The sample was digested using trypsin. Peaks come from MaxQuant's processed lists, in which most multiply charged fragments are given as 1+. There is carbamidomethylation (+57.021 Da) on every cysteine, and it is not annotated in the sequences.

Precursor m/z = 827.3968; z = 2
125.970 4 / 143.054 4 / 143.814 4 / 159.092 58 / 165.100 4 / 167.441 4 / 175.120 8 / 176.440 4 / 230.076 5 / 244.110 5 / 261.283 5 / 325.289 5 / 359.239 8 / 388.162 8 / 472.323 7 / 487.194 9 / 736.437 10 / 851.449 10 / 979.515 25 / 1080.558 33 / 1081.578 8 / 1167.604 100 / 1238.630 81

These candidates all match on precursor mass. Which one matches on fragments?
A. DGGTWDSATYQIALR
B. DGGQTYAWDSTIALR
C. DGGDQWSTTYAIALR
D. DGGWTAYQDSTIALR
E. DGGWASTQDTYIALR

The peptide is DGGWASTQDTYIALR (E). The b and y ion matches total 4 for A, 4 for B, 4 for C, 5 for D and 11 for E.

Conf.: high
Peak annotations: 175.120 (y1); 359.239 (y3); 472.323 (y4); 736.437 (y6); 851.449 (y7); 979.515 (y8); 1080.558 (y9); 1167.604 (y10); 1238.630 (y11); 230.076 (b3); 487.194 (b5); 159.092 (immonium W)